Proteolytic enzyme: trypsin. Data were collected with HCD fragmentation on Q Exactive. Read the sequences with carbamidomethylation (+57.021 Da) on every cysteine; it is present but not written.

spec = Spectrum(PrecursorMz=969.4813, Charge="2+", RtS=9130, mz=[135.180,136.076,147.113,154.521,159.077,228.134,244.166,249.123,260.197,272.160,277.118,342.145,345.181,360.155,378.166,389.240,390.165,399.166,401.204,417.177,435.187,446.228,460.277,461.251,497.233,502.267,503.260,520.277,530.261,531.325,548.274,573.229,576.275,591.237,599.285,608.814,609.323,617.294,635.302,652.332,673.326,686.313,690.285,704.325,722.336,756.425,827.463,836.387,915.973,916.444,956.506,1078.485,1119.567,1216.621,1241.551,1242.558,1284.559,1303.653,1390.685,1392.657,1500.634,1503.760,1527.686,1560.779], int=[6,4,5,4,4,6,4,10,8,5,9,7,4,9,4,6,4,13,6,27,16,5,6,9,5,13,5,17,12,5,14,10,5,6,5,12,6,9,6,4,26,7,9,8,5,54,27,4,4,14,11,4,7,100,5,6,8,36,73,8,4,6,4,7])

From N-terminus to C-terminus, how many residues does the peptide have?
It contains 18 residues.

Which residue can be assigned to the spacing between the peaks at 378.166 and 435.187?
The interval measures 57.021 and matches glycine (G), residue mass 57.021.

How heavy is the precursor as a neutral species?
1936.948 Da; that is (m/z − 1.00728) times 2.

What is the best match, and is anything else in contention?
{"EFTGISSPYEAPQAAELK": "secure"}

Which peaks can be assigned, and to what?
- immonium Y, 136.076
- y1, 147.113
- int TG, 159.077
- a2, 249.123
- y2, 260.197
- int TGI, 272.160
- b2, 277.118
- b3-H2O, 360.155
- b3, 378.166
- y3, 389.240
- int PYE, 390.165
- b4-H2O, 417.177
- b4, 435.187
- y4, 460.277
- int PQAAE, 497.233
- a5, 520.277
- b5-H2O, 530.261
- b5, 548.274
- y11^2, 608.814
- b6-H2O, 617.294
- b6, 635.302
- y12^2, 652.332
- int PYEAPQ, 686.313
- b7-H2O, 704.325
- b7, 722.336
- y7, 756.425
- y8, 827.463
- y9, 956.506
- y10, 1119.567
- y11, 1216.621
- y12, 1303.653
- y13, 1390.685
- y14, 1503.760
- y15, 1560.779